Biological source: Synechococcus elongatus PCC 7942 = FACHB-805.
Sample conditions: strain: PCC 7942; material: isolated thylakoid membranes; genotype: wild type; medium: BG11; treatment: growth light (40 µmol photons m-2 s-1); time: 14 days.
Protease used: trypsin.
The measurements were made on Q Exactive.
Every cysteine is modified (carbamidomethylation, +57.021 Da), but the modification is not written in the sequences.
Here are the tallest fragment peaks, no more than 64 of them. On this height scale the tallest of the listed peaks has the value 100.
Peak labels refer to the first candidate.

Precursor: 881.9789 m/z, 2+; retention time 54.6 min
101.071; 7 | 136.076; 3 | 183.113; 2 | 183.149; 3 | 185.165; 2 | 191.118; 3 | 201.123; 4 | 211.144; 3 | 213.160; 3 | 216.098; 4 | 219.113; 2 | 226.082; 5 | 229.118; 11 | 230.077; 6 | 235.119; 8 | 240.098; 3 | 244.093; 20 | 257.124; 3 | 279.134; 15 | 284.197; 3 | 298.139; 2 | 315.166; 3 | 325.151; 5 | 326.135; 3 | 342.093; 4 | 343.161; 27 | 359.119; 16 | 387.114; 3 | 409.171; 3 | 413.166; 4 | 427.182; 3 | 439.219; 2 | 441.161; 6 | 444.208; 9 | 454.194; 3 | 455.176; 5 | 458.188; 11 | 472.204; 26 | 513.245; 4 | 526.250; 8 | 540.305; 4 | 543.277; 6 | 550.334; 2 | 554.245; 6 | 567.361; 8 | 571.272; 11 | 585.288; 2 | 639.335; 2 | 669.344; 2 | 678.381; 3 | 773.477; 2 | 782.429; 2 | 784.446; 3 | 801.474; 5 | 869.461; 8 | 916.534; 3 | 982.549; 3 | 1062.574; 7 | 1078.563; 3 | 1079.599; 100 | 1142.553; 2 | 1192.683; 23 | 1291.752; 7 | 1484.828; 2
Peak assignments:
ion	m/z
y2+ +PY	279.134
y4+ +PH	513.245
y5+ +R	669.344
y6+ +L	782.429
y7+ +S	869.461
y8+ +I	982.549
y9+ +P	1079.599
y9++	540.305
y10+ +I	1192.683
y11+ +V	1291.752
b2+ +LD	229.118
b3+ +N	343.161
b4+ +E	472.204
b5+ +V	571.272
b13+	1484.828
y9-NH3+	1062.574
b3-H2O+	325.151
b3-NH3+	326.135
b4-H2O+	454.194
b4-NH3+	455.176
b5-NH3+	554.245
a2+	201.123
a3+	315.166
a4+	444.208
a5+	543.277
internal IP-CO	183.149
internal VI-CO	185.165
internal IP	211.144
internal VI	213.160
internal NE-CO	216.098
internal NE-H2O	226.082
internal DN	230.077
internal PH	235.119
internal NE	244.093
internal DNE	359.119
internal DNEV	458.188
internal PISLR	567.361
Imm-Y	136.076
Possible peptides:
- LDNEVIPISLRPHPY, 99%
Theoretical neutral mass: 1761.9414 Da; Precursor error: +1.1 ppm; Bonds covered: 11 of 14; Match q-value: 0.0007; Measured neutral mass: 1761.943 Da; Peptide ends: one end was not made by the enzyme